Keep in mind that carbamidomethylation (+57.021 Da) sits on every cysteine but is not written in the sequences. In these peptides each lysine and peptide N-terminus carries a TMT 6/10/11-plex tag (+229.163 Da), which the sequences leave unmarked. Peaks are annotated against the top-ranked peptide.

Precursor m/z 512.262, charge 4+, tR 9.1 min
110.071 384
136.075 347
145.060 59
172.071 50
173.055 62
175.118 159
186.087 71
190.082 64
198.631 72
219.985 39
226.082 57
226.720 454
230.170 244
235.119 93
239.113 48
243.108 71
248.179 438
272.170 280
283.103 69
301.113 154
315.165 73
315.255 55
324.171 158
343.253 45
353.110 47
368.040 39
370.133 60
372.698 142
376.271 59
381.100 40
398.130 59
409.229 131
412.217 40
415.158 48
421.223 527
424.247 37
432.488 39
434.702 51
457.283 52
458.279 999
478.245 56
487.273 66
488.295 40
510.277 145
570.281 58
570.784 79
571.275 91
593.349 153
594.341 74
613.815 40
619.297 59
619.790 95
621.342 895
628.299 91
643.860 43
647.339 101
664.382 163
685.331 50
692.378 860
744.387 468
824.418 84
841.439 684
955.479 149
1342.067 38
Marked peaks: Imm-H = 110.071; Imm-Y = 136.075; internal DG-CO = 145.060; internal DG = 173.055; y1 = 175.118; internal GQ = 186.087; cleaved tag = 230.170; internal PH = 235.119; internal HT = 239.113; internal QN = 243.108; y2 = 272.170; internal DGQ = 301.113; y5-H2O++ = 315.165; a1 = 315.255; y5++ = 324.171; b1 = 343.253; y6++ = 372.698; y3 = 409.229; y7-H2O++ = 412.217; internal DGQN = 415.158; y7++ = 421.223; b2 = 458.279; y8++ = 478.245; y4 = 510.277; internal PPHTH = 570.281; y10++ = 570.784; y10++ isotope = 571.275; a3 = 593.349; y11-H2O++ = 619.297; y11-NH3++ = 619.790; b3 = 621.342; y11++ = 628.299; y5 = 647.339; a4 = 664.382; b4 = 692.378; y6 = 744.387; y7-NH3 = 824.418; y7 = 841.439; y8 = 955.479
Likeliest peptide: IDYAVDGQNPPHTHPR (almost certain, 99%)
Modified residues: only the fixed ones
Molecular formula: C87[13C]4H137N26[15N]O27
Monoisotopic mass: 2045.0282 Da
Matched intensity: 80%
Observed mass: 2045.019 Da
Stretches of unproven order: G7-Q8

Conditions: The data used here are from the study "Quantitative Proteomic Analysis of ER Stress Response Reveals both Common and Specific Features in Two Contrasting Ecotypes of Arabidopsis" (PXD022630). Material from Arabidopsis thaliana was analysed. Sample details: material: whole seedlings. The enzyme used for digestion was trypsin. Acquired on Q Exactive with HCD.